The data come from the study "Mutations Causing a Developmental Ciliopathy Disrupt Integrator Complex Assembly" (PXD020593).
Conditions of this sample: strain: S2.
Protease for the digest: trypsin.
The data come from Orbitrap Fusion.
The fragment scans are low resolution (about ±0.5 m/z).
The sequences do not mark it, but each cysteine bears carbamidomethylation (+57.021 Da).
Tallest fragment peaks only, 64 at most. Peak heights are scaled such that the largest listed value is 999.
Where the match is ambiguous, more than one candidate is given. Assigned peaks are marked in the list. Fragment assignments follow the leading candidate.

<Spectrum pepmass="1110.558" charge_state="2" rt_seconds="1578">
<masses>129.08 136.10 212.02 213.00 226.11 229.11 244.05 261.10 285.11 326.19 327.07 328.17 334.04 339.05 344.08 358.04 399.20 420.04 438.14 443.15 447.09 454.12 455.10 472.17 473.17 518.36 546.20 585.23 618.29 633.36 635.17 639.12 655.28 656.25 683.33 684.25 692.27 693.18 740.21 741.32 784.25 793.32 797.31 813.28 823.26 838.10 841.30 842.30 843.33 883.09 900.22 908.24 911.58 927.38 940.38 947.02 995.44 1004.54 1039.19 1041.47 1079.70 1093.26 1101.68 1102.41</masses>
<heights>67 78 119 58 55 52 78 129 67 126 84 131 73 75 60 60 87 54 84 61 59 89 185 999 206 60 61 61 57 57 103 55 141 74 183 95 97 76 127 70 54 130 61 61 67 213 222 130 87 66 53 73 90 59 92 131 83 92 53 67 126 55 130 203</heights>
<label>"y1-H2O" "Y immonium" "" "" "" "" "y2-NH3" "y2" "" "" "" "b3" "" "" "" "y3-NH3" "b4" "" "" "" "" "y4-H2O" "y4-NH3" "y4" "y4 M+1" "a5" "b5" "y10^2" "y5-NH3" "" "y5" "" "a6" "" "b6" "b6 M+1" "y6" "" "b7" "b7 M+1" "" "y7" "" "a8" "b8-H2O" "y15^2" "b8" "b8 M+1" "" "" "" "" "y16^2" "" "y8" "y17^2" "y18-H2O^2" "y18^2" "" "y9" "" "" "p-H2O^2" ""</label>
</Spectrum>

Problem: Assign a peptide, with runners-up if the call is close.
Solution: LVDAFHGTPLQTFTGYPNNK
Match probability: 0.99

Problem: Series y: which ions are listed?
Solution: y2, y4, y5, y6, y7, y8, y9, y10, y15, y16, y17 and y18.

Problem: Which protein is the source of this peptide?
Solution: WD repeat-containing protein 82 (Wdr82, Q9VLN1, Drosophila melanogaster), residues 222 to 241.